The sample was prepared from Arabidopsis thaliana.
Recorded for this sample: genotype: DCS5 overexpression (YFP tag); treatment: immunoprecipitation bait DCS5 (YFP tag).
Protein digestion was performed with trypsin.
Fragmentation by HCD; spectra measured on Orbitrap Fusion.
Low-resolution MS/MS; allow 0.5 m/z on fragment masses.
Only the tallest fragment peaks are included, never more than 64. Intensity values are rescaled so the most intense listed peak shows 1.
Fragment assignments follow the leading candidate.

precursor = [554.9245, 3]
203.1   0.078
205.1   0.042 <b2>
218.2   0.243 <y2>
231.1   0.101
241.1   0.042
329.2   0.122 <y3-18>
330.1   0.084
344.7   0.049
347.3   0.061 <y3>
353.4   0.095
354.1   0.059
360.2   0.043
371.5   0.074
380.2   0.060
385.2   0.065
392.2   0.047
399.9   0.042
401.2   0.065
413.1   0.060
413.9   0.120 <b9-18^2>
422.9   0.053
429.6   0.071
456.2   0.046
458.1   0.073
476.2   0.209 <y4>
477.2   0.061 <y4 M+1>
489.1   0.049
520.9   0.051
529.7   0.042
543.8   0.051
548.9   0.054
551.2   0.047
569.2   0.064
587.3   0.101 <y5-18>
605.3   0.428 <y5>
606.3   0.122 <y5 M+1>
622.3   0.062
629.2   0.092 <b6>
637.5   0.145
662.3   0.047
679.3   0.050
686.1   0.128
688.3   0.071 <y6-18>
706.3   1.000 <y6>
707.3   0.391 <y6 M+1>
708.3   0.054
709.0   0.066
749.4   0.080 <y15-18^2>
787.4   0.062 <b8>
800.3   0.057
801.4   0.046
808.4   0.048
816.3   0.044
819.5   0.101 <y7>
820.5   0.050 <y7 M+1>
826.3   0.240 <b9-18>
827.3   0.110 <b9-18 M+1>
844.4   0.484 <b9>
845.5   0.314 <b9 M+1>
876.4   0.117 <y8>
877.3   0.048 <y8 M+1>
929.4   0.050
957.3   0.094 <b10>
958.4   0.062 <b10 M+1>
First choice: FGAHSEGTGLTEEEAK
Confidence: firm
Modifications: none
Chemical formula: C70H107N19O28
Calculated monoisotopic mass: 1661.7533 Da
Bond coverage: 9 of 15